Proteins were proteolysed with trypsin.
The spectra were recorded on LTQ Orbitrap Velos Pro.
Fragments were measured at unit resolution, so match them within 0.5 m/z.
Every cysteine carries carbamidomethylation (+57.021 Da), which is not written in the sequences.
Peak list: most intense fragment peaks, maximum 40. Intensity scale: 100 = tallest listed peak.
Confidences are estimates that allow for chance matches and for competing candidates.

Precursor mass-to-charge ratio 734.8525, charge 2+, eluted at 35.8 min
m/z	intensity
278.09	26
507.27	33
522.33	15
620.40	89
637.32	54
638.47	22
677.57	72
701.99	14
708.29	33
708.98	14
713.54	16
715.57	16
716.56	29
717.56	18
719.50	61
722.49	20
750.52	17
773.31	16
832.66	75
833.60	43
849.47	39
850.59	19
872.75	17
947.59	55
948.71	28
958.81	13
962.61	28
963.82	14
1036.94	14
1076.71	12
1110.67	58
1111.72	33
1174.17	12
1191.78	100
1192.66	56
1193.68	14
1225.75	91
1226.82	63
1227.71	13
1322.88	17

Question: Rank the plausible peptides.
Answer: DKDYDLVLNDMK, near certain

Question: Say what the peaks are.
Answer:
  507.27 y4
  620.40 y5
  719.50 y6
  832.66 y7
  947.59 y8
  1110.67 y9
  1225.75 y10
  677.57 y11++
  522.33 b4
  637.32 b5
  750.52 b6
  849.47 b7
  962.61 b8
  1076.71 b9
  1191.78 b10
  722.49 a6
  638.47 b5 M+1
  833.60 y7 M+1
  850.59 b7 M+1
  948.71 y8 M+1
  1111.72 y9 M+1
  1192.66 b10 M+1
  1226.82 y10 M+1

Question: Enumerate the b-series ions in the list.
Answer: b4, b5, b6, b7, b8, b9 and b10.

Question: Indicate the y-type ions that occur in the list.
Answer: y4, y5, y6, y7, y8, y9, y10 and y11.